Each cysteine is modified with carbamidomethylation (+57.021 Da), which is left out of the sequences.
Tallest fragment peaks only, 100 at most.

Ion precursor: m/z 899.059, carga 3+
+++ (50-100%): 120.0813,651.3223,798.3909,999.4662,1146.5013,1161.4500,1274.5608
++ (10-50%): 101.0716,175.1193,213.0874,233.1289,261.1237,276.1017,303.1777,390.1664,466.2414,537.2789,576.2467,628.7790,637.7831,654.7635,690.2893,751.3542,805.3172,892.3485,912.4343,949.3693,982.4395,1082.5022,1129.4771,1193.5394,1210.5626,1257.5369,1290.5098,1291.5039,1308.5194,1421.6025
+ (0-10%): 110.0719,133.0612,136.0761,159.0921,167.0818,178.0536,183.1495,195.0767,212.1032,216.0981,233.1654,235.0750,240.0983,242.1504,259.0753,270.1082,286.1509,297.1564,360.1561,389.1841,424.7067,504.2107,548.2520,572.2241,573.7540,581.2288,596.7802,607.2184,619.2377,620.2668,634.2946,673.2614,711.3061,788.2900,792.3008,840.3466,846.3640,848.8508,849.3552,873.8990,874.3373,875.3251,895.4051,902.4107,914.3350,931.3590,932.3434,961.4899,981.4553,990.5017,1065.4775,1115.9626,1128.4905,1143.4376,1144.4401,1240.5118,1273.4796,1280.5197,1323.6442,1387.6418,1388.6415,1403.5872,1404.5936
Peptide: PYEWNDSGPDFIQM(+15.99)SNFNAYQR
ID confidence: high, 99%
Chemical formula: C120H163N31O39S | Share of listed intensity explained: 84% | Bond coverage: 19 of 21 | Protein match: RB-associated KRAB zinc finger protein (RBAK, Q9NYW8) | Location: 232-253 | Taxon: Homo sapiens | Observed mass: 2694.155 Da
Peak identities: y8 = 999.4662 | imm(F) = 120.0813 | y5 = 651.3223 | b10 = 1161.4500 | y9 = 1146.5013 | y6 = 798.3909 | y10 = 1274.5608 | y7 = 912.4343 | y3 = 466.2414 | y10-H2O(2+) = 628.7790 | b3 = 390.1664 | y1 = 175.1193 | y4 = 537.2789 | b6 = 805.3172 | y2 = 303.1777 | b11 = 1308.5194 | y9-CH4SO = 1082.5022 | y10-CH4SO = 1210.5626 | y10-NH3 = 1257.5369 | b4 = 576.2467 | b5 = 690.2893 | b7 = 892.3485 | b12 = 1421.6025 | imm(Q) = 101.0716 | internal PD = 213.0874 | a2 = 233.1289 | b8 = 949.3693 | b11-NH3 = 1291.5039 | b2 = 261.1237 | y8-NH3 = 982.4395 | y10(2+) = 637.7831 | b11-H2O = 1290.5098 | internal QM(+15.99) = 276.1017 | y9-NH3 = 1129.4771 | internal GPD = 270.1082 | internal IQ = 242.1504 | b8-NH3 = 932.3434 | y7-NH3 = 895.4051 | b5-NH3 = 673.2614 | a4 = 548.2520 | b8-H2O = 931.3590 | y9(2+) = 573.7540 | a11 = 1280.5197 | y14(2+) = 873.8990 | b7-NH3 = 875.3251 | internal PDF = 360.1561 | y2-NH3 = 286.1509 | internal IQM(+15.99) = 389.1841 | b10-H2O = 1143.4376 | imm(Y) = 136.0761 | y11-CH4SO = 1323.6442 | y15(2+) = 902.4107 | b7-H2O = 874.3373 | y11+i = 1388.6415 | imm(W) = 159.0921 | b12-H2O = 1403.5872 | y11 = 1387.6418 | y8-H2O = 981.4553 | y5-NH3 = 634.2946 | internal M(+15.99)S = 235.0750 | b6-NH3 = 788.2900 | y9-H2O = 1128.4905

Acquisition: Species sampled: Homo sapiens. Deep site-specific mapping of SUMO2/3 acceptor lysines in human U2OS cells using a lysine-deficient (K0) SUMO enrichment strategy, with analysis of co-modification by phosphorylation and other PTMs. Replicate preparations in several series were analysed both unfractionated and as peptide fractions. Recorded for this sample: strain: U2OS; material: cells; method: Q Exactive HF; fraction: F5. Digest: trypsin. Frag. method: HCD.